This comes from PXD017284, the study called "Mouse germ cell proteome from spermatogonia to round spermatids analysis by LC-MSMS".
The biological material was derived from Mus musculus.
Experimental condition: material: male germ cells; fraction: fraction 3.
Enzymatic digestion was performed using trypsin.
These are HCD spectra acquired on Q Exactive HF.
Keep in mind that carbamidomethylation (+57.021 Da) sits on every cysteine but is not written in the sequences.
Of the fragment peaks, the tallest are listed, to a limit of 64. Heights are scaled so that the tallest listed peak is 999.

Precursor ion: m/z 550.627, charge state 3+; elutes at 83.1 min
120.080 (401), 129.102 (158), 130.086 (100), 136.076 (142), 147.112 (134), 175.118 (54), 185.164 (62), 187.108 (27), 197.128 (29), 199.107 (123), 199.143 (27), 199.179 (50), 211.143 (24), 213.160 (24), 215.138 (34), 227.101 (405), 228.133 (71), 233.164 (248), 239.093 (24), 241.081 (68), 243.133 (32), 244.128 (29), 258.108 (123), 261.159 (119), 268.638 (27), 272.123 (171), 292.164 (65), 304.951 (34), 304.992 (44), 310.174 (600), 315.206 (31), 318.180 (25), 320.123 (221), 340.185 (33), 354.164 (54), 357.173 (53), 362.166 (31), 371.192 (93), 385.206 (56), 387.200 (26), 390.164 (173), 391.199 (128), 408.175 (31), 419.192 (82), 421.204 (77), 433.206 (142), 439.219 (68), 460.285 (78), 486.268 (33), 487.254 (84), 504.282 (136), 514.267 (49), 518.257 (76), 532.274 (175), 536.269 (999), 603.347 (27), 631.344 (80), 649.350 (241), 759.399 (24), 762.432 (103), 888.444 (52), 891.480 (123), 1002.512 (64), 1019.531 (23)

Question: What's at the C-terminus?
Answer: Lysine, i.e. K.

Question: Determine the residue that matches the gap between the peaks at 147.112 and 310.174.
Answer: A difference of 163.062 is observed; it matches tyrosine (Y), residue mass 163.063.

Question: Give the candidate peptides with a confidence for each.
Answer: LFGDVVQELLPEYK (99%)

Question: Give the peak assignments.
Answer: imm F (120.080) | y1-18 (129.102) | y1-17 (130.086) | imm Y (136.076) | y1 (147.112) | internal PE-28 (199.107) | internal VV (199.143) | internal LP (211.143) | internal EL-28 (215.138) | internal PE (227.101) | internal VQ (228.133) | a2 (233.164) | internal EL (243.133) | internal QE (258.108) | b2 (261.159) | y4^2 (268.638) | internal GDV (272.123) | y2-18 (292.164) | y2 (310.174) | b3 (318.180) | internal FGD (320.123) | internal LPE (340.185) | internal VQE (357.173) | internal QEL (371.192) | internal PEY (390.164) | internal FGDV (419.192) | y3-18 (421.204) | b4 (433.206) | y3 (439.219) | a5 (504.282) | b5-18 (514.267) | y4-18 (518.257) | b5 (532.274) | y4 (536.269) | a6 (603.347) | b6 (631.344) | y5 (649.350) | b7 (759.399) | y6 (762.432) | b8 (888.444) | y7 (891.480) | y8-17 (1002.512) | y8 (1019.531)

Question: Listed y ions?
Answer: y1, y2, y3, y4, y5, y6, y7 and y8.